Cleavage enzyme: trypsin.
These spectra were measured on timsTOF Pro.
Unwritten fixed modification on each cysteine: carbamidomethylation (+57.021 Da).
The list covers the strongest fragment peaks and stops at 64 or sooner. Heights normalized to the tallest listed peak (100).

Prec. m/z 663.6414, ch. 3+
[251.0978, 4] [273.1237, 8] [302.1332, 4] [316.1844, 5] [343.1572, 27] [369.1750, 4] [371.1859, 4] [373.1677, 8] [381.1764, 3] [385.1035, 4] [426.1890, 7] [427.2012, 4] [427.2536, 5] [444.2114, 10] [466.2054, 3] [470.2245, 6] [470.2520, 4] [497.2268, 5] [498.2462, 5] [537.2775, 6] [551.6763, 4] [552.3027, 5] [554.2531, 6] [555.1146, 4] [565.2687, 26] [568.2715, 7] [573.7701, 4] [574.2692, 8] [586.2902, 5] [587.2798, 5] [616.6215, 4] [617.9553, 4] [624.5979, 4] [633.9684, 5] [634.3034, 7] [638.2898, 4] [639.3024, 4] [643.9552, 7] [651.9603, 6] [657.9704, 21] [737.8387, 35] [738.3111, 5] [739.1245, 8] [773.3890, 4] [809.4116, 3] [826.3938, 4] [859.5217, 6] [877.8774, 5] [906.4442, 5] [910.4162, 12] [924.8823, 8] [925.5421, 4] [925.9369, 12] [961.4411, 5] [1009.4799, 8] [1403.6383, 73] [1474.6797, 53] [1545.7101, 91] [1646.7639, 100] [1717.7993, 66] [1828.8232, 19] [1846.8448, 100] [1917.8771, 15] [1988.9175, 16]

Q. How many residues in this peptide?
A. Peptide length = 20 residues.

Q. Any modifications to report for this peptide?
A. No, there is none to report.

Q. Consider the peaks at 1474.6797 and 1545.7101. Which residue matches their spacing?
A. A gap of 71.0304 fits alanine (A), residue mass 71.0371.

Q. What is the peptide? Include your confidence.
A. AAEATAAGAEHVGADDLYEK
Probability correct: 0.99

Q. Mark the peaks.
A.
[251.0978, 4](?) [273.1237, 8](?) [302.1332, 4](internal EAT) [316.1844, 5](?) [343.1572, 27](b4) [369.1750, 4](?) [371.1859, 4](?) [373.1677, 8](?) [381.1764, 3](?) [385.1035, 4](?) [426.1890, 7](?) [427.2012, 4](y7 2+) [427.2536, 5](?) [444.2114, 10](b5) [466.2054, 3](?) [470.2245, 6](?) [470.2520, 4](?) [497.2268, 5](b6-H2O) [498.2462, 5](?) [537.2775, 6](?) [551.6763, 4](?) [552.3027, 5](y4) [554.2531, 6](?) [555.1146, 4](?) [565.2687, 26](y10-NH3 2+) [568.2715, 7](b7-H2O) [573.7701, 4](y10 2+) [574.2692, 8](?) [586.2902, 5](b7) [587.2798, 5](?) [616.6215, 4](?) [617.9553, 4](?) [624.5979, 4](?) [633.9684, 5](?) [634.3034, 7](?) [638.2898, 4](y11 2+) [639.3024, 4](?) [643.9552, 7](?) [651.9603, 6](?) [657.9704, 21](precursor-NH3 3+) [737.8387, 35](y14 2+) [738.3111, 5](?) [739.1245, 8](?) [773.3890, 4](?) [809.4116, 3](?) [826.3938, 4](?) [859.5217, 6](?) [877.8774, 5](?) [906.4442, 5](?) [910.4162, 12](y8) [924.8823, 8](?) [925.5421, 4](?) [925.9369, 12](?) [961.4411, 5](?) [1009.4799, 8](y9) [1403.6383, 73](y13) [1474.6797, 53](y14) [1545.7101, 91](y15) [1646.7639, 100](y16) [1717.7993, 66](y17) [1828.8232, 19](y18-H2O) [1846.8448, 100](y18) [1917.8771, 15](y19) [1988.9175, 16](precursor)

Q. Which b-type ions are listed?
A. b4, b5 and b7.

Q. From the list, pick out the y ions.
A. y4, y7, y8, y9, y10, y11, y13, y14, y15, y16, y17, y18 and y19.

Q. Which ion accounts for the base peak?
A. For m/z 1646.7639, the assignment is y16: the last 16 residues (TAAGAEHVGADDLYEK), charge 1+.